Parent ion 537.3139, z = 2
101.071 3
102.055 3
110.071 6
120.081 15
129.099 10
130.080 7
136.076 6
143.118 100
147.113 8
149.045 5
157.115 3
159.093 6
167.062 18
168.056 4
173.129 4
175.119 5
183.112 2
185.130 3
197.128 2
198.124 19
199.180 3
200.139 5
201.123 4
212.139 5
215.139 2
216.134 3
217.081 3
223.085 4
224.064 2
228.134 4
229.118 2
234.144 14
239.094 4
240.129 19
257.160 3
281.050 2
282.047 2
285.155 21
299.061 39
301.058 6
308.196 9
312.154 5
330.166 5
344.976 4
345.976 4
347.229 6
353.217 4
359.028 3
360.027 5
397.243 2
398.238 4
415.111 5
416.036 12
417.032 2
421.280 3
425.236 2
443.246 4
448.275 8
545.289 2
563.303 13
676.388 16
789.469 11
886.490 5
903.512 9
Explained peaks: [(147.113, "y1 +K"), (234.144, "y2 +S"), (347.229, "y3 +L"), (448.275, "y4 +T"), (563.303, "y5 +D"), (676.388, "y6 +L"), (789.469, "y7 +I"), (903.512, "y8 +N"), (285.155, "b2 +(cam)-LN"), (398.238, "b3 +I"), (216.134, "y2-H2O"), (545.289, "y5-H2O"), (886.490, "y8-NH3"), (143.118, "a1"), (257.160, "a2"), (173.129, "internal-LS-CO"), (183.112, "internal-LS-H2O"), (197.128, "internal-TL-H2O"), (200.139, "internal-NI-CO"), (201.123, "internal-LS"), (215.139, "internal-TL"), (217.081, "internal-DT"), (228.134, "internal-NI"), (229.118, "internal-LD"), (312.154, "internal-LDT-H2O"), (330.166, "internal-LDT"), (443.246, "internal-ILDT")]
First choice: (cam)-LNILDTLSK [90%]
Modifications: carbamidomethylation on the N-terminus; Bonds covered: 8 of 8; Protein: 26S proteasome non-ATPase regulatory subunit 2 (PSMD2, Q13200); Location: 704-712; Order taken from the database: none

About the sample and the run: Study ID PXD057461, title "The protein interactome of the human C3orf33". The biological material was derived from Homo sapiens. Recorded for this sample: strain: U2OS; material: cells; genotype: stable expression of 3xFlag-tagged C3orf33; treatment: anti-Flag affinity purification; medium: DMEM high glucose with 10% FBS; extract: anti-Flag bead eluate (3xFlag peptide competition). The peptides come from proteins digested with trypsin. Spectra from Q Exactive.